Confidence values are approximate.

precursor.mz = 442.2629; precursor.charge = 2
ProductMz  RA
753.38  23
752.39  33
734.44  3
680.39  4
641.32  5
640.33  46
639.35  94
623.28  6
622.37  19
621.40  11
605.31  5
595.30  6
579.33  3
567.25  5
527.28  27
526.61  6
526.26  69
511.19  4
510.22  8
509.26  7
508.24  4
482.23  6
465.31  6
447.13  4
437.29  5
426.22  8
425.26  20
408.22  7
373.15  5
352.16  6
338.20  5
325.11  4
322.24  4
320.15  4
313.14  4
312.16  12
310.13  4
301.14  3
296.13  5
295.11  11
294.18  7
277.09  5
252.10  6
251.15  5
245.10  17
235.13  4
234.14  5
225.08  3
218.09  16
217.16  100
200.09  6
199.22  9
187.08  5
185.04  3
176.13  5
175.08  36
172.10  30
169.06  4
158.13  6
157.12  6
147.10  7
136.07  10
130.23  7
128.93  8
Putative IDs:
  MLLTLHR: secure, 99%
Mods: none
Molecular formula: C39H70N12O9S
Calculated mass: 882.5109 Da
Bond coverage: 6 of 6
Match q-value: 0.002
Source protein: D-3-phosphoglycerate dehydrogenase (Tery_4196, Q10X24)
Taxon: Trichodesmium erythraeum
Measured neutral mass: 882.511 Da
Order not fixed by the main ion series: none
Peaks accounted for:
157.12 y1-H2O
175.08 y1
217.16 a2
245.10 b2
294.18 y2-H2O
295.11 y2-NH3
312.16 y2
408.22 y3-NH3
425.26 y3
426.22 y3+i
508.24 y4-H2O
509.26 y4-NH3
526.26 y4
621.40 y5-H2O
622.37 y5-NH3
623.28 y5-NH3+i
639.35 y5
640.33 y5+i
734.44 y6-H2O
752.39 y6

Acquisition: The sample analysed here came from Trichodesmium erythraeum IMS101. Experimental condition: strain: IMS101. Peptides were generated by digestion with trypsin. The mass spectrometer used for acquisition was Orbitrap Fusion. Fragment m/z values are accurate only to about 0.5.